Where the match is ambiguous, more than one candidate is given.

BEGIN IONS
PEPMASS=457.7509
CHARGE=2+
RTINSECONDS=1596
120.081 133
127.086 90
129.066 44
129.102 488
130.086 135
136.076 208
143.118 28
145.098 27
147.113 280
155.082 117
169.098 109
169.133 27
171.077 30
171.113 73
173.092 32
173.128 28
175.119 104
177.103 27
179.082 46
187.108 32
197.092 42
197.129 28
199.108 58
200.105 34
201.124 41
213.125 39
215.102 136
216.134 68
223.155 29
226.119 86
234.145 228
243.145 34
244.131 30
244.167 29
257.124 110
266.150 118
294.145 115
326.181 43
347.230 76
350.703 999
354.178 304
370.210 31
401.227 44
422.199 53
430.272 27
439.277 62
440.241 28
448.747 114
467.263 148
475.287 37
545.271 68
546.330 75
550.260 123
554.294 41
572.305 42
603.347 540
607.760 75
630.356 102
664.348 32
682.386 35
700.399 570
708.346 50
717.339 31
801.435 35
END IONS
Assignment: (ac)-ATPGAQISK
Match confidence: confident
Also possible: none in contention
PTMs: acetylation on the N-terminus; Formula: C39H67N11O14; Mass error: +0.4 ppm; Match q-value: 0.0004
Peak labels: 127.086 PG-CO internal; 129.066 GA internal; 129.102 y1-H2O; 130.086 y1-NH3; 147.113 y1; 155.082 PG internal; 171.113 TP-CO internal; 173.128 IS-CO internal; 187.108 a2; 197.092 b2-H2O; 199.108 TP internal; 200.105 AQ internal; 201.124 IS internal; 215.102 b2; 216.134 y2-H2O; 226.119 PGA internal; 234.145 y2; 257.124 GAQ internal; 294.145 b3-H2O; 347.230 y3; 350.703 y7(2+); 354.178 PGAQ internal; 370.210 GAQI internal; 401.227 y8(2+); 448.747 precursor-H2O(2+); 467.263 PGAQI internal; 475.287 y4; 546.330 y5; 550.260 b6-H2O; 554.294 PGAQIS internal; 603.347 y6; 682.386 y7-H2O; 700.399 y7

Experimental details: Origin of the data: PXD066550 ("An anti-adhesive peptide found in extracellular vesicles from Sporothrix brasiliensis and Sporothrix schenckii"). Sample source (organism): Sporothrix sp. Digest: trypsin. Peptides were fragmented with HCD and the spectra were recorded on Orbitrap Exploris 480.